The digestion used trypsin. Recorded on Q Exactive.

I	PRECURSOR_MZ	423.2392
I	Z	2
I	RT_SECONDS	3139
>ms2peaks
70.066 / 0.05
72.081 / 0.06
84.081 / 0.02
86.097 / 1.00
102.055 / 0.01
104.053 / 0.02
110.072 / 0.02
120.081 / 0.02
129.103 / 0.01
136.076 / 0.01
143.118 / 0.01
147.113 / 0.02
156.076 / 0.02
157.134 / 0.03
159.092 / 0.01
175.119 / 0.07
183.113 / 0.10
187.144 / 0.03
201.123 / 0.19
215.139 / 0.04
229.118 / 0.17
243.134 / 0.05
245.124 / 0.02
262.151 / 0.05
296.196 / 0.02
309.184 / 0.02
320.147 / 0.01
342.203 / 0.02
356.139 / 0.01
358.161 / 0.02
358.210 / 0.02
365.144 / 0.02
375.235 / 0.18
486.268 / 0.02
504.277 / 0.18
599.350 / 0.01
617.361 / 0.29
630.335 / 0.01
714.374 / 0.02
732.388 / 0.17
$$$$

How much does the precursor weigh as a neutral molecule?
M = (m/z − 1.00728) × 2 = 844.464 Da.

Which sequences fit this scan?
LDLEISR
Match confidence: 0.99

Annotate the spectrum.
L/I immonium (86.097), E immonium (102.055), y_1+ (175.119), a_2+ (201.123), internal LE-CO (215.139), b_2+ (229.118), internal LE (243.134), y_2-NH3+ (245.124), y_2+ (262.151), y_5++ (309.184), b_3+ (342.203), internal DLE (358.161), y_3-NH3+ (358.210), y_3+ (375.235), y_4-H2O+ (486.268), y_4+ (504.277), y_5-H2O+ (599.350), y_5+ (617.361), y_6-H2O+ (714.374), y_6+ (732.388)